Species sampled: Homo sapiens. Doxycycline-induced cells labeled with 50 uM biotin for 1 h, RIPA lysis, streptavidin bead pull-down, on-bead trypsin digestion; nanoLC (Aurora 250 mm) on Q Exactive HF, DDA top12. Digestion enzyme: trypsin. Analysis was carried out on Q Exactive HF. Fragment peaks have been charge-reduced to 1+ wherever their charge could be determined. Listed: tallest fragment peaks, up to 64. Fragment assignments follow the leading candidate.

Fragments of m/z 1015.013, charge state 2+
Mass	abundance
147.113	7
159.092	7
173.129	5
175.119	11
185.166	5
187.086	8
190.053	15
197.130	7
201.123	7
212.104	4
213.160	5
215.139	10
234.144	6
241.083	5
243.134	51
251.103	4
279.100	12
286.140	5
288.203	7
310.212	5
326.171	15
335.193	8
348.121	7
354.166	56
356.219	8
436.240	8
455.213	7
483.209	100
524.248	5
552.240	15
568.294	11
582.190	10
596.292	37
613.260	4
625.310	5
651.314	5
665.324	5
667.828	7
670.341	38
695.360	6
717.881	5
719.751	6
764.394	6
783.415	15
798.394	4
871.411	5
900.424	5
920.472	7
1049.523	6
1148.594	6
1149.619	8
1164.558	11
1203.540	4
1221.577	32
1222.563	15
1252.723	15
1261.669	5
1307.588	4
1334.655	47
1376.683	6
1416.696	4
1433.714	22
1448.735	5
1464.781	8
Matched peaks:
y1 +K	147.113
y2 +S	234.144
y3 +T	335.193
y4 +T	436.240
y6 +SF	670.341
y7 +I	783.415
y8 +H	920.472
y9 +E	1049.523
y10 +D	1164.558
y11 +G	1221.577
y12 +I	1334.655
y12 2+	667.828
y13 +V	1433.714
b2 +(pyro)-QE	241.083
b3 +L	354.166
b4 +E	483.209
b5 +I	596.292
b6 +V	695.360
y13-NH3	1416.696
a3	326.171
a4	455.213
a5	568.294
internal-IS-CO	173.129
internal-IV-CO	185.166
internal-IS	201.123
internal-IV	213.160
internal-EL-CO	215.139
internal-EL	243.134
internal-IGD	286.140
internal-LEI	356.219
Candidate sequences: {"(pyro)-QELEIVIGDEHISFTTSK": "very high"}
PTMs: cyclisation to pyroglutamate on the N-terminus
Calculated monoisotopic mass: 2028.0052 Da
Precursor neutral mass: 2028.011 Da
Order not fixed by the main ion series: Q1-E2, S13-F14